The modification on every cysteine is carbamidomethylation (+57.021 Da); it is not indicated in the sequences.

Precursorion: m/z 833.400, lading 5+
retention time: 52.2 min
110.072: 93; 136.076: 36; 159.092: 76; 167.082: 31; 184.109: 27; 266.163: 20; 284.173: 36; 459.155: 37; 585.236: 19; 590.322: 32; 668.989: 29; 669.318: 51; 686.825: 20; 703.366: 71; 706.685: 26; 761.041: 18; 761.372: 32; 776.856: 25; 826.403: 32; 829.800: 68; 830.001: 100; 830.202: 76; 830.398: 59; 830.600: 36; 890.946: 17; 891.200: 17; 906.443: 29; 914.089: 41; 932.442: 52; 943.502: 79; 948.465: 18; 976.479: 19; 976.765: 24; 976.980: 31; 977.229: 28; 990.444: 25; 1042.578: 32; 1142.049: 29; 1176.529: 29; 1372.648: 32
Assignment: QMLDDFGPHRYIAN(+0.98)LGHGLYPDMDPEHVGAFVDAVHK
Confidence: 55%
Competing matches: another sequence or form (prob. 45%)
Measured neutral mass: 4161.964 Da
Annotated peaks: 110.072 is imm H, 136.076 is imm Y, 266.163 is y2-H2O, 284.173 is y2, 459.155 is int. PDMD, 585.236 is b5-H2O, 590.322 is y11²⁺, 703.366 is y13²⁺, 826.403 is y15²⁺, 829.800 is precursor-H2O⁵⁺, 830.001 is precursor-NH3⁵⁺, 830.202 is precursor-NH3⁵⁺ isotope, 830.398 is b14²⁺, 906.443 is b16-H2O²⁺, 932.442 is y17²⁺, 943.502 is y9, 1042.578 is y10, 1142.049 is b20-NH3²⁺

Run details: Taxon: Homo sapiens. Digested with trypsin. Ion dissociation was performed by HCD.